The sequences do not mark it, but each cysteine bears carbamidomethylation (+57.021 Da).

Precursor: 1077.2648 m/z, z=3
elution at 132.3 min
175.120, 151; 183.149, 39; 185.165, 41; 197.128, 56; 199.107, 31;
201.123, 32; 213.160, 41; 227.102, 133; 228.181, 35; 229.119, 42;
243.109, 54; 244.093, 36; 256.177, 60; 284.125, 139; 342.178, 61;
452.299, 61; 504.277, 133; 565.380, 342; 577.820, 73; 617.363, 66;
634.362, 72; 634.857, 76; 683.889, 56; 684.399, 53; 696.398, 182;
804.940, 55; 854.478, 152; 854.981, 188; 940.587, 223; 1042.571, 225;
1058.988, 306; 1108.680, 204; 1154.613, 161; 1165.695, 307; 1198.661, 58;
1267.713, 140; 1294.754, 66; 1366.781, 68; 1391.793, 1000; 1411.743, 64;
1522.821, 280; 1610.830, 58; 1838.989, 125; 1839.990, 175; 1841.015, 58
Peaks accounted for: y1 (175.120), y4 (504.277), y5 (617.363), y8 (940.587), y10 (1108.680), y11 (1165.695), y12 (1294.754), y13 (1391.793), y13++ (696.398), y14 (1522.821), b2 (256.177), b4 (452.299), b5 (565.380), b12 (1154.613), b12++ (577.820), b13 (1267.713), b13++ (634.362), b14 (1366.781), b14++ (683.889), b17++ (804.940), b18++ (854.478), b19 (1838.989), a2 (228.181), int VL-CO (185.165), int VP (197.128), int PE-CO (199.107), int IS (201.123), int VL (213.160), int PE (227.102), int GGQ (243.109), int PEG (284.125), int VGGQ (342.178), b18++ M+1 (854.981), b19 M+1 (1839.990)
Sequence: RVPVLPYGGGTGLVGGQVMPEGPAPLLISLER, almost certain
Modified residues: none | Chemical formula: C146H241N39O41S | Calculated mass: 3228.7693 Da | Explained intensity: 83% | Bonds covered: 16 of 31 | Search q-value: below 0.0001 | Protein's organism: Ruegeria pomeroyi | Order not fixed by the main ion series: R1-V2, P3-V4, P6-G12, G15-Q17, P23-A24, P25-L27, S29-E31

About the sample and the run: The study covers Alteromonas macleodii and Ruegeria pomeroyi DSS-3. Sample details: strain: DSS-3; material: cells; medium: acetate. The proteins were cleaved with trypsin. The instrument used was Orbitrap Fusion.